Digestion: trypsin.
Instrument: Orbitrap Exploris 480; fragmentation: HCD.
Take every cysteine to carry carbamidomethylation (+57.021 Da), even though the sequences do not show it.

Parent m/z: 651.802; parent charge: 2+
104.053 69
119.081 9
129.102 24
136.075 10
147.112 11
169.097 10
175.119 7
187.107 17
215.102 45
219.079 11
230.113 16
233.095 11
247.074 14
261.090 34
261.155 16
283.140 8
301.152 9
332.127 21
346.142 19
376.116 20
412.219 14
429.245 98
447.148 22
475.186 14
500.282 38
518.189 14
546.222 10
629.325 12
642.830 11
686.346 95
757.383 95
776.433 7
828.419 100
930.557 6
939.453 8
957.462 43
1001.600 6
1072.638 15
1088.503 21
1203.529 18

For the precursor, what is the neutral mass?
1301.589 Da, the result of (m/z minus 1.00728) times 2.

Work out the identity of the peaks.
147.112 (y1 +K), 261.155 (y2 +N), 429.245 (y4 +PA), 500.282 (y5 +A), 629.325 (y6 +E), 686.346 (y7 +G), 757.383 (y8 +A), 828.419 (y9 +A), 957.462 (y10 +E), 1088.503 (y11 +M), 1203.529 (y12 +D), 215.102 (b2 +VD), 346.142 (b3 +M), 475.186 (b4 +E), 546.222 (b5 +A), 129.102 (y1-H2O), 412.219 (y4-NH3), 939.453 (y10-H2O), 187.107 (a2), 169.097 (internal-AP), 219.079 (internal-DM-CO), 233.095 (internal-ME-CO), 247.074 (internal-DM), 261.090 (internal-ME), 283.140 (internal-PAN), 332.127 (internal-MEA), 376.116 (internal-DME), 104.053 (imm. M)

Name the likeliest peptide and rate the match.
VDMEAAGEAPANK
How sure: 99%
Alternatives: none close

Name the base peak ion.
The peak at m/z 828.419 comes from y9, that is, the last 9 residues (AAGEAPANK), charge 1+.